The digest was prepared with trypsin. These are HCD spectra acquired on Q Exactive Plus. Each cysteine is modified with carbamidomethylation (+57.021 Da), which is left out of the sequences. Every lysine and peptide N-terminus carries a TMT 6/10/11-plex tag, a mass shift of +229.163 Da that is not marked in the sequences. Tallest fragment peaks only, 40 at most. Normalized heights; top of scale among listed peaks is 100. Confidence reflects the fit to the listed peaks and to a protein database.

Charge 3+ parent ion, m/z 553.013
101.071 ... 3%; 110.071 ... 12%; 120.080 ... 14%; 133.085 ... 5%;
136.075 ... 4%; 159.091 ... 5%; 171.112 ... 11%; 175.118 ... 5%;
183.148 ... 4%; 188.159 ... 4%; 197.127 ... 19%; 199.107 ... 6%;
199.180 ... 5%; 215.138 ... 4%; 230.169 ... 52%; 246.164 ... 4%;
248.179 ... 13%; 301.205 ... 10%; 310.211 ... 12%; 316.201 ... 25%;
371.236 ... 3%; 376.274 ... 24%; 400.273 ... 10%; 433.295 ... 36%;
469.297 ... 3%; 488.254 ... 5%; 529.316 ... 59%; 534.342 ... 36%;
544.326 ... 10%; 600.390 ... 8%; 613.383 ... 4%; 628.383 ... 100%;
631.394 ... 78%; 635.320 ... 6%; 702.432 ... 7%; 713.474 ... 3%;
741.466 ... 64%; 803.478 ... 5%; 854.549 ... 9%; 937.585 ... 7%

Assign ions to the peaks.
376.27,y1 +K
433.30,y2 +G
534.34,y3 +T
631.39,y4 +P
316.20,y4²⁺
702.43,y5 +A
803.48,y6 +T
301.21,b1 +A
400.27,b2 +V
529.32,b3 +E
628.38,b4 +V
741.47,b5 +L
854.55,b6 +L
613.38,y4-H2O
937.59,b7-H2O
600.39,a4
713.47,a5
171.11,internal PT-CO
197.13,internal LT-H2O
199.11,internal PT
215.14,internal LT
230.17,intact tag

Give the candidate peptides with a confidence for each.
1. AVEVLLTAPTGK - 0.99

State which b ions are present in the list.
b1, b2, b3, b4, b5 and b6.

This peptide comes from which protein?
DNA helicase B (Helb, Q6NVF4), residues 512 to 523.

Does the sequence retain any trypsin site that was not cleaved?
No.

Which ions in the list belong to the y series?
y1, y2, y3, y4, y5 and y6.